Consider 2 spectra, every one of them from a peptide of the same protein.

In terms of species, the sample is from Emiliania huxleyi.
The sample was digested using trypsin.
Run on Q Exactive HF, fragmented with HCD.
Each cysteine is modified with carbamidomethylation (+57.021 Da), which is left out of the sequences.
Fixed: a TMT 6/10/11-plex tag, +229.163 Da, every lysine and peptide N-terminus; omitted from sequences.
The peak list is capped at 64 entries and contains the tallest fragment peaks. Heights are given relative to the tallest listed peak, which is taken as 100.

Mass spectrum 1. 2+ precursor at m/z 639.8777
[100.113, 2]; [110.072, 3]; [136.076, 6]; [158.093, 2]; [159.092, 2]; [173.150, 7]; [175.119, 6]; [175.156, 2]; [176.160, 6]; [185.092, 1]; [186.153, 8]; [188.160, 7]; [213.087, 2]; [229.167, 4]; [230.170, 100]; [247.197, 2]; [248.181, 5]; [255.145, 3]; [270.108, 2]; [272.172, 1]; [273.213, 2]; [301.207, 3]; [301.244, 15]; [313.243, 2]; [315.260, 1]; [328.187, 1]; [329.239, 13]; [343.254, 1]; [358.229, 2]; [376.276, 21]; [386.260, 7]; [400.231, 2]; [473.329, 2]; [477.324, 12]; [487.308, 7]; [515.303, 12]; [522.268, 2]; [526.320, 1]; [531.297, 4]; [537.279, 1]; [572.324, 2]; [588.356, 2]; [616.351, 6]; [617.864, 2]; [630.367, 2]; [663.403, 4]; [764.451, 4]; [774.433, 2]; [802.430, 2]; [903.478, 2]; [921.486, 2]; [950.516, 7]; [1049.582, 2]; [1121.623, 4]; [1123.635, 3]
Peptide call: VGETWTK, probability 99%
Matched peaks: 230.170 cleaved tag, 376.276 y1, 301.244 a1, 329.239 b1, 515.303 b3, 477.324 y2, 950.516 y6, 386.260 b2, 487.308 a3, 616.351 b4, 663.403 y3, 764.451 y4, 159.092 W immonium, 774.433 a5, 903.478 b6, 588.356 a4, 802.430 b5

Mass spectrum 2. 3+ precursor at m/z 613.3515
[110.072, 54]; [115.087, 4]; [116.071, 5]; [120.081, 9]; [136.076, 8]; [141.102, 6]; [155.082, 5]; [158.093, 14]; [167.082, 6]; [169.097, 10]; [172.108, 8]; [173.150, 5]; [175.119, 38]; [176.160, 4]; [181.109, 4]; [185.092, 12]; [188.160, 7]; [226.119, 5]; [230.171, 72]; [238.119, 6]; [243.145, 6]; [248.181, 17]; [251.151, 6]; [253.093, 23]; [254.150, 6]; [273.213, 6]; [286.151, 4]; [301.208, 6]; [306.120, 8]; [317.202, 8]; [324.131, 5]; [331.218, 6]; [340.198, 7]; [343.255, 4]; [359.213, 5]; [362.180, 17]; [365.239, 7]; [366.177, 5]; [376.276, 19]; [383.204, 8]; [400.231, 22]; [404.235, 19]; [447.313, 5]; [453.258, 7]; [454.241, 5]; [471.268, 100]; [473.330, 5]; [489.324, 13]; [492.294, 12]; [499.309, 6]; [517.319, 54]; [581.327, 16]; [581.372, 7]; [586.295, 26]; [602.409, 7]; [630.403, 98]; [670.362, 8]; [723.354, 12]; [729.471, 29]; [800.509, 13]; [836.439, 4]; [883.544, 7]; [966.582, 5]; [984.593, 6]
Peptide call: SSLLVATTIHDAPAGR, probability 99%
Matched peaks: 471.268 y5, 630.403 b4, 230.171 cleaved tag, 517.319 b3, 110.072 H immonium, 175.119 y1, 729.471 b5, 586.295 y6, 253.093 int. HD, 400.231 y4, 404.235 b2, 362.180 y7++, 158.093 y1-NH3, 800.509 b6, 489.324 a3, 723.354 y7, 169.097 int. AP, 383.204 y4-NH3, 317.202 b1, 883.544 b7-H2O, 602.409 a4, 984.593 b8-H2O, 141.102 int. AP-CO, 499.309 b3-H2O, 251.151 int. IH, 366.177 int. IHD, 324.131 int. HDA, 226.119 int. PAG, 454.241 y5-NH3, 286.151 y3-NH3, 836.439 y8

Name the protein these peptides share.
Uncharacterized protein (EMIHUDRAFT_440893, R1FQN2).

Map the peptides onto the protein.
VGETWTK (727-733), SSLLVATTIHDAPAGR (812-827).

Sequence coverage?
3% coverage, from 23 of 862 residues.